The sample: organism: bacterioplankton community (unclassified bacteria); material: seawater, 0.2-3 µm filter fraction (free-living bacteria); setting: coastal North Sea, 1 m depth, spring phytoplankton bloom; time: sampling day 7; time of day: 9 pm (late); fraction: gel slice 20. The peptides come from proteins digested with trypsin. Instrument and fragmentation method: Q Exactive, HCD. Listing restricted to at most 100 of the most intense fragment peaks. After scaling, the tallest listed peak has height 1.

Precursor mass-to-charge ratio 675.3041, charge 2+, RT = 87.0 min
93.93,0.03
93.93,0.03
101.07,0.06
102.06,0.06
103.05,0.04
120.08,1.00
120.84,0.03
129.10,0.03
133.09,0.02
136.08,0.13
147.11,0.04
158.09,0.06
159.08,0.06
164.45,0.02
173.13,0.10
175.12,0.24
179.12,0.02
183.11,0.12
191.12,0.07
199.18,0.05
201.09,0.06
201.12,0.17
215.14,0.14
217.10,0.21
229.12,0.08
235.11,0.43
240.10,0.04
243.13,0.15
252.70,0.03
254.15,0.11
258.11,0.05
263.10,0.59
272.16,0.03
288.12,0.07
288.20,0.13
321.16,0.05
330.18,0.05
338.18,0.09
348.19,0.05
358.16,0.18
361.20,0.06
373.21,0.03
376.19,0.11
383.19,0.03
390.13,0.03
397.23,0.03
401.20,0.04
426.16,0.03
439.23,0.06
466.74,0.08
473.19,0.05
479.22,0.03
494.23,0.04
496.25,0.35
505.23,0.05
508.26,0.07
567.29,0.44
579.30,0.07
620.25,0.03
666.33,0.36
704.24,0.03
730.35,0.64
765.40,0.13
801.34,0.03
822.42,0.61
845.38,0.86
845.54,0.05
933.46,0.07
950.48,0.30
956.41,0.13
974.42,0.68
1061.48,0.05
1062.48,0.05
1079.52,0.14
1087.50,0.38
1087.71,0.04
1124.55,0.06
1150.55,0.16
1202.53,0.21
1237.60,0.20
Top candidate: FDLEDYAGTYR
ID confidence: almost certain
Other contenders: none found
Monoisotopic mass: 1348.5935 Da; Error: +0.1 ppm; Intensity explained: 64%; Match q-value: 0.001; Observed mass: 1348.594 Da; Residues the ladder does not order: none
Peak assignments: 175.12 is y(1)+, 338.18 is y(2)+, 439.23 is y(3)+, 496.25 is y(4)+, 567.29 is y(5)+, 730.35 is y(6)+, 845.38 is y(7)+, 974.42 is y(8)+, 1087.50 is y(9)+, 1202.53 is y(10)+, 263.10 is b(2)+, 376.19 is b(3)+, 505.23 is b(4)+, 620.25 is b(5)+, 158.09 is y(1)-NH3+, 321.16 is y(2)-NH3+, 479.22 is y(4)-NH3+, 956.41 is y(8)-H2O+, 235.11 is a(2)+, 348.19 is a(3)+, 159.08 is GT internal, 201.12 is DL-CO internal, 215.14 is LE-CO internal, 229.12 is DL internal, 243.13 is LE internal, 358.16 is DLE internal, 102.06 is imm. E, 120.08 is imm. F, 136.08 is imm. Y